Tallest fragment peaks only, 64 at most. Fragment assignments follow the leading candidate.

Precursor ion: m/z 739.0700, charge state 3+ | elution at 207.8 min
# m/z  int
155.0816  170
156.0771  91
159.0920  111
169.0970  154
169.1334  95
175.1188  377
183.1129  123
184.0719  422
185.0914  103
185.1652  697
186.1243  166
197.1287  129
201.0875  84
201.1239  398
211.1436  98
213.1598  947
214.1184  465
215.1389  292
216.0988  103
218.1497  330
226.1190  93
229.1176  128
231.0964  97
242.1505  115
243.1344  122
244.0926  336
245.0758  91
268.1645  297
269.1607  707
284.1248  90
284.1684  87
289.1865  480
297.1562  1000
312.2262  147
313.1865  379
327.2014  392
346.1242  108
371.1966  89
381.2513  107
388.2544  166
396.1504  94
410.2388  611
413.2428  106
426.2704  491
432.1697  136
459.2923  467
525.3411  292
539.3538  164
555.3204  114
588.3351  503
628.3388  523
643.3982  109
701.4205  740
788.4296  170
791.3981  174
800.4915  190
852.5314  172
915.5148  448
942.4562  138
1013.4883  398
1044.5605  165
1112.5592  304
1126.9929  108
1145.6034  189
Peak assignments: 218.1497: y(2) +AK, 289.1865: y(3) +A, 388.2544: y(4) +V, 459.2923: y(5) +A, 588.3351: y(6) +E, 701.4205: y(7) +L, 800.4915: y(8) +V, 915.5148: y(9) +D, 1044.5605: y(10) +E, 1145.6034: y(11) +T, 213.1598: b(2) +VL, 312.2262: b(3) +V, 426.2704: b(4) +N, 525.3411: b(5) +V, 201.1239: y(2)-NH3, 185.1652: a(2), 186.1243: VN-CO internal, 197.1287: LT-H2O internal, 201.0875: EA internal, 214.1184: VN internal, 215.1389: LT internal, 216.0988: DQ-CO internal, 231.0964: TE internal, 242.1505: AVA internal, 243.1344: LE internal, 244.0926: DQ internal, 245.0758: ED internal, 313.1865: VNV internal, 327.2014: LVN internal, 346.1242: TED internal, 413.2428: VLEA internal, 432.1697: TSDQ internal
Likeliest peptide: VLVNVLTSDQTEDVLEAVAAK selected as M+1
Posterior probability: 90%
Modified residues: none | Molecular formula: C96H164N24O35 | Calculated monoisotopic mass: 2213.1791 Da | Matched intensity: 57% | Bonds covered: 14 of 20 | Taxon: Homo sapiens | Stretches of unproven order: V1-L2, L6-Q10, A20-K21

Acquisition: Sample: Homo sapiens. Sample details: material: colon mucosa biopsy (sigmoid); clinical group: healthy control; method: nanoLC C18, Q Exactive Plus, positive DDA, label-free. The peptides result from digestion with trypsin. Dissociation method: HCD.